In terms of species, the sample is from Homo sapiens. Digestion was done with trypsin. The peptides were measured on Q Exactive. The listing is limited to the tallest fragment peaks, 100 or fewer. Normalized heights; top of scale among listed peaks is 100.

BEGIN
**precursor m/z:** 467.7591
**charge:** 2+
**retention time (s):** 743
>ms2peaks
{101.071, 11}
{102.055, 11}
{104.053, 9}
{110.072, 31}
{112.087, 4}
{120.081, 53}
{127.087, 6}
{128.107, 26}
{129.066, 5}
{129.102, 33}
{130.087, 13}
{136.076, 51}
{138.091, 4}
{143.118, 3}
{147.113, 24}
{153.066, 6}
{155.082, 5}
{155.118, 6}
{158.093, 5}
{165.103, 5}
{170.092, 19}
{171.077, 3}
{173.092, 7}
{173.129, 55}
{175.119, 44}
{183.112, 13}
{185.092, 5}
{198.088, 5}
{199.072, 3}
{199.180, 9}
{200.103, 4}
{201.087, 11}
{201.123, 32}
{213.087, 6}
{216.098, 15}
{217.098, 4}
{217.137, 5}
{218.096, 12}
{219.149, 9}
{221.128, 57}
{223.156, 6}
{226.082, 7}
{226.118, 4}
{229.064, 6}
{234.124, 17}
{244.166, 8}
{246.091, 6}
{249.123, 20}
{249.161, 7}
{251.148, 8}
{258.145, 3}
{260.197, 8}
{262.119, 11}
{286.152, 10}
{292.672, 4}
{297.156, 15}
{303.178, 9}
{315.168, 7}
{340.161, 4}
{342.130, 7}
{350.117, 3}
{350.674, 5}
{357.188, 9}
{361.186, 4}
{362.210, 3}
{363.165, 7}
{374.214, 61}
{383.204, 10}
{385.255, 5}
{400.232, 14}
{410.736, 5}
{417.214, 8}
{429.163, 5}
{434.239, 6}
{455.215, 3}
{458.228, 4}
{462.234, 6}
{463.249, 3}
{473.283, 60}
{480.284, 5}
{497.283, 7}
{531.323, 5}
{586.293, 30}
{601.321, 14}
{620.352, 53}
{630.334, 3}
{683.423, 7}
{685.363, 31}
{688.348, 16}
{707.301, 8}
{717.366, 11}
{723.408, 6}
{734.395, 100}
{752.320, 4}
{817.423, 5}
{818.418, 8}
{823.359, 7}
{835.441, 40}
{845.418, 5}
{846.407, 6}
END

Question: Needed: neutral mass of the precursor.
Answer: Evaluating 2 × (m/z − 1.00728) gives 933.504 Da.

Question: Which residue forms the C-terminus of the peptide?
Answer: R, that is, arginine.

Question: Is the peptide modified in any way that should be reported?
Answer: No.

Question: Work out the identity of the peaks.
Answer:
101.071 Q immonium
112.087 R-17 immonium
120.081 F immonium
158.093 y1-17
173.129 a2
175.119 y1
183.112 b2-18
198.088 TN-18 internal
200.103 AQ internal
201.123 b2
216.098 TN internal
234.124 NF-28 internal
262.119 NF internal
286.152 y2-17
297.156 b3-18
303.178 y2
315.168 b3
357.188 y3-17
361.186 NFV internal
363.165 TNF internal
374.214 y3
434.239 a4
462.234 b4
473.283 y4
620.352 y5
717.366 y6-17
734.395 y6
818.418 y7-17
835.441 y7

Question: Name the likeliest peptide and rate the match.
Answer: VTNFVAQR (prob. 99%)